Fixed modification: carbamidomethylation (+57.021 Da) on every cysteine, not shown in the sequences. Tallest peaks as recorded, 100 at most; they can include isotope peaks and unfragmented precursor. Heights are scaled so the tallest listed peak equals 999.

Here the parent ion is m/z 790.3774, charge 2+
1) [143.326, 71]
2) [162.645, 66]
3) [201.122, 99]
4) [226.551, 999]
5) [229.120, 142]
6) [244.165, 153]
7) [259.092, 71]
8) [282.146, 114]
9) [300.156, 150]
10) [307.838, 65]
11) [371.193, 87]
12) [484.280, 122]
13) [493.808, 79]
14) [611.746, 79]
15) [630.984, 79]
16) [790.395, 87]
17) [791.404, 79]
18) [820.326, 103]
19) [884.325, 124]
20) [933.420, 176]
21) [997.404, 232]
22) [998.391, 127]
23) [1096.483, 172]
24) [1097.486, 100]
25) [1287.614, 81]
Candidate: EVAALVIDNGSGM(+15.99)CK, 0.90
PTMs: oxidation on M13; Calculated mass: 1578.7382 Da; Mass error: +1.3 ppm; Explained intensity: 40%; Backbone bonds with an ion: 6 of 14; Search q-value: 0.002; Precursor neutral mass: 1578.740 Da; Specificity: one end was not made by the enzyme; Residues whose order the peaks leave open: E1-V2, D8-K15
Matched peaks:
  201.122 a2+
  229.120 b2+
  282.146 b3-H2O+
  300.156 b3+
  371.193 b4+
  484.280 b5+
  820.326 y8-CH4SO+
  884.325 y8+
  997.404 y9+
  1096.483 y10+
  1097.486 y10+ isotope

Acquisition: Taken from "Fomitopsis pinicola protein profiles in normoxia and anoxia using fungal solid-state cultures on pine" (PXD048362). The sample was taken from Fomitopsis pinicola. The peptides result from digestion with trypsin. The spectra were recorded on Orbitrap Exploris 480.